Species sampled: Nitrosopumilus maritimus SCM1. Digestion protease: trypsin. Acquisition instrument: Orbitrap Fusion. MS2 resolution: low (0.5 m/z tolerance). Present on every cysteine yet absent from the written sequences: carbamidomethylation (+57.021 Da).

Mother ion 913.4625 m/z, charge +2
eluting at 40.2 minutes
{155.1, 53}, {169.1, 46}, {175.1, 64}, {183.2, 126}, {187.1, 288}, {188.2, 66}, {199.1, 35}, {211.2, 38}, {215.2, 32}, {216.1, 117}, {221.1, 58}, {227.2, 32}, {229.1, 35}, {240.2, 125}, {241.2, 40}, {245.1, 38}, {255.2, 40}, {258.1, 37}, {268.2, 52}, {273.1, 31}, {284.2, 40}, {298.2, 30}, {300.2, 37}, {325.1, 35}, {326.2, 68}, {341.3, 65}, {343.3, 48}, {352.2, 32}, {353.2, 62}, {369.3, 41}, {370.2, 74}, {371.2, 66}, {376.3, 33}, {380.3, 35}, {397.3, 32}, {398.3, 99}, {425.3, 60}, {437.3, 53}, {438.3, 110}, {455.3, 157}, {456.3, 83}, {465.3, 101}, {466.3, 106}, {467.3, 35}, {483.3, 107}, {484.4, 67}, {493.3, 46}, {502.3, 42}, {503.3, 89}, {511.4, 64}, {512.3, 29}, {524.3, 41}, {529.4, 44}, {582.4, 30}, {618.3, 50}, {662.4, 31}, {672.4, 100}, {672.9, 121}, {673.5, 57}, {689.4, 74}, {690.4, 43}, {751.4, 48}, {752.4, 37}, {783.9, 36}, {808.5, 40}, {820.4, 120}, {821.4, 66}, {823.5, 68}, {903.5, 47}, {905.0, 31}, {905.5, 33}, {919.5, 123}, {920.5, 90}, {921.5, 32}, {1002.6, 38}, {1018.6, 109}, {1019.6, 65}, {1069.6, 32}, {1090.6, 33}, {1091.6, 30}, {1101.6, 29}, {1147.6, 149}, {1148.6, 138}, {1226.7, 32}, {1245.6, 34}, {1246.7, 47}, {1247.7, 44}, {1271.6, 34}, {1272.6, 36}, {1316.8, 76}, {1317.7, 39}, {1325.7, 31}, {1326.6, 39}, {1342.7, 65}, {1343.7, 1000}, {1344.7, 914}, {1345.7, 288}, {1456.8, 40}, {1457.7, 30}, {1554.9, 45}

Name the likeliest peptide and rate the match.
NTGPIPVEVVMADVNDR
Posterior probability: 0.99

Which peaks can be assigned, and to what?
y1	175.1
y4	503.3
y5	618.3
y6	689.4
y7	820.4
y8	919.5
y9	1018.6
y10	1147.6
y11	1246.7
y12	1343.7
y13	1456.8
b2	216.1
b4	370.2
b5	483.3
b8	808.5
y12-H2O	1325.7
b2-NH3	199.1
b3-H2O	255.2
b4-H2O	352.2
b4-NH3	353.2
b5-H2O	465.3
b5-NH3	466.3
b7-NH3	662.4
a3	245.1
a5	455.3
y12^2 or y6-NH3	672.4
b5-NH3 M+1	467.3
y6 M+1	690.4
y7 M+1	821.4
y8 M+1	920.5
y9 M+1	1019.6
y11 M+1	1247.7
y12 M+1	1344.7
y13 M+1	1457.7

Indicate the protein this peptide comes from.
Metal cation transporter (Nmar_1662, A9A1P3), residues 65 to 81.

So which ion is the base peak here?
The identity of the m/z 1343.7 peak is y12: the last 12 residues (PVEVVMADVNDR), charge 1+.